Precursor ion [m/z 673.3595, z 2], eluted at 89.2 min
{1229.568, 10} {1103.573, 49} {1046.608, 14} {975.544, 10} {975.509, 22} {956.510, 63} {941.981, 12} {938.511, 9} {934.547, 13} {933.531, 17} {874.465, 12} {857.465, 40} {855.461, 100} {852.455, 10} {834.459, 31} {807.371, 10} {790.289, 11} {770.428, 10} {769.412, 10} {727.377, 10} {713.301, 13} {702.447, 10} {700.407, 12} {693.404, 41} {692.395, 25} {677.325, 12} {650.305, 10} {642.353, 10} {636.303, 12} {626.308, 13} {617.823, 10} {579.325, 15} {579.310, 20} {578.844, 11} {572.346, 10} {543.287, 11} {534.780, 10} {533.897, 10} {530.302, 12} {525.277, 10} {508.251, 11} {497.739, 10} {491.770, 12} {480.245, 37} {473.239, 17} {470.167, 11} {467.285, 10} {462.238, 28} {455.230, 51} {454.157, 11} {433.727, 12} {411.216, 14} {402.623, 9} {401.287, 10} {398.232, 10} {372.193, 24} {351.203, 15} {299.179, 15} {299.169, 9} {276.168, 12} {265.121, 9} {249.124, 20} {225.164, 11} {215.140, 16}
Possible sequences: {"EIFTYLVEGFK": 0.99}
Modified residues: none; Chemical formula: C66H96N12O18; Monoisotopic mass: 1344.6966 Da; Error: +5.9 ppm; Share of listed intensity explained: 38%; Bonds covered: 7 of 10; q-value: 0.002; Neutral mass: 1344.704 Da; Residues whose order the peaks leave open: E1-I2, G9-K11
Matched peaks:
215.140  a2
276.168  y2-H2O
351.203  y3
372.193  b3-H2O
462.238  y4-H2O
473.239  b4-H2O
480.245  y4
543.287  y9-H2O^2
579.310  y5
636.303  b5-H2O
692.395  y6
855.461  y7
956.510  y8
1103.573  y9

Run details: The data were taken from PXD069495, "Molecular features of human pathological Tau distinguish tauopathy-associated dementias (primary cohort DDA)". The sample originates from Homo sapiens. Pathological Tau was isolated from post-mortem brains of people with different tauopathies (Alzheimer disease, familial AD, chronic traumatic encephalopathy, corticobasal degeneration, Pick's disease, progressive supranuclear palsy, dementia with Lewy bodies) and healthy controls to map disease-specific post-translational modifications. This subset holds data-dependent acquisition runs of sarkosyl-insoluble Tau fractions from Alzheimer disease and chronic traumatic encephalopathy cases. Sample conditions: material: cerebral cortex; clinical group: chronic traumatic encephalopathy; extract: sarkosyl-insoluble fraction. Digestion: trypsin. Mass spectrometer: timsTOF Pro.